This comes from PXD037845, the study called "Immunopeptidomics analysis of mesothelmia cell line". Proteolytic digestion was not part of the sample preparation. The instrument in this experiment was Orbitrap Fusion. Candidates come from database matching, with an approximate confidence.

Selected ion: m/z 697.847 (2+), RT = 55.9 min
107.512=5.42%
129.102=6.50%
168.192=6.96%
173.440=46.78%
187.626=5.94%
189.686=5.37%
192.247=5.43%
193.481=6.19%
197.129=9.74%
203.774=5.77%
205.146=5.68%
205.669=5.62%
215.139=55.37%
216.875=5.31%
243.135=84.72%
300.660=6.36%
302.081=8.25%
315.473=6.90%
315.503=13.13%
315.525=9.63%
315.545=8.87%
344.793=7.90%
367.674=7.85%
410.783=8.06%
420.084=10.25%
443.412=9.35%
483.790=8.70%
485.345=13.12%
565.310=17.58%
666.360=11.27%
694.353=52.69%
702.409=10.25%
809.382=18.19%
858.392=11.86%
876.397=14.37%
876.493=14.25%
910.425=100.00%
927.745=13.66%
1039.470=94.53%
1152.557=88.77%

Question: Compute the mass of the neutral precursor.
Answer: 1393.679 Da, i.e. (m/z − 1.00728) × 2.

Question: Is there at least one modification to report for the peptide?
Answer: Modifications to report: none.

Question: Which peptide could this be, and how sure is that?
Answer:
#1 LELETDENRIY, probability 99%

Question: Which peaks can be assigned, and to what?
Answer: [(565.310, "y4"), (694.353, "y5"), (809.382, "y6"), (910.425, "y7"), (1039.470, "y8"), (1152.557, "y9"), (243.135, "b2"), (215.139, "a2")]

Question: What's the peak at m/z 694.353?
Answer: It is y5 at m/z 694.353: the last 5 residues (ENRIY), charge 1+.

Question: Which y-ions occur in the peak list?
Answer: y4, y5, y6, y7, y8 and y9.

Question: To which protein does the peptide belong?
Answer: Shieldin complex subunit 2 (SHLD2, Q86V20), residues 704 to 714.